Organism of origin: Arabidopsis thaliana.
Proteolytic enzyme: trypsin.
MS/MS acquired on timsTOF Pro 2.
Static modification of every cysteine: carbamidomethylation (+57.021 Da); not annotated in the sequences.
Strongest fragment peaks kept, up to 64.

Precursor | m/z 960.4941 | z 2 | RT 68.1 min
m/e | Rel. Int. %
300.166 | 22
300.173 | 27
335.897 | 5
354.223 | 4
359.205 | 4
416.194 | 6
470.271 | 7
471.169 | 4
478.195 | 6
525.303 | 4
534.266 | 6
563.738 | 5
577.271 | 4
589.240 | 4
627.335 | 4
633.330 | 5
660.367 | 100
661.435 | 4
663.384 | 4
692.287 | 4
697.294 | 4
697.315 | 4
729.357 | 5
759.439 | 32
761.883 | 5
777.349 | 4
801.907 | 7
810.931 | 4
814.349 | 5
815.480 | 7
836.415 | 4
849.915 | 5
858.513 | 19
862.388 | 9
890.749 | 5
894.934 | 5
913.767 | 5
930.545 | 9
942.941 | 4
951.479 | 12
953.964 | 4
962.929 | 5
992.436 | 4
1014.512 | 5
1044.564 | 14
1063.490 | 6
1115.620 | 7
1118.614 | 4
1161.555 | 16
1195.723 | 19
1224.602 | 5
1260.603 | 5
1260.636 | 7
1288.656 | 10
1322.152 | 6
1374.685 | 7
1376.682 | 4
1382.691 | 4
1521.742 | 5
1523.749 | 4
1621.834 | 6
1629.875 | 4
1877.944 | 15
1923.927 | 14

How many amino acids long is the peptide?
18 residues.

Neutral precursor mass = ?
It is 1918.974 Da, since (m/z − 1.00728) × 2 gives that value.

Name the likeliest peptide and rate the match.
IWVFSGDADAVVPVTSTR
ID confidence: 99%

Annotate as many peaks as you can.
300.173: b2
633.330: b5
660.367: y6
759.439: y7
801.907: y16-H2O^2+
810.931: y16^2+
858.513: y8
894.934: y17-H2O^2+
951.479: prec-H2O^2+
1044.564: y10
1115.620: y11
1161.555: b11
1260.636: b12
1374.685: y14
1521.742: y15

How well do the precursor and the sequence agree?
From the calculated m/z, 960.4967, an error of -2.7 ppm follows.

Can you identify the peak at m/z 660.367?
m/z 660.367 corresponds to y6, i.e. the last 6 residues (PVTSTR), charge 1+.

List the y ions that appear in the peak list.
y6, y7, y8, y10, y11, y14, y15 and y16.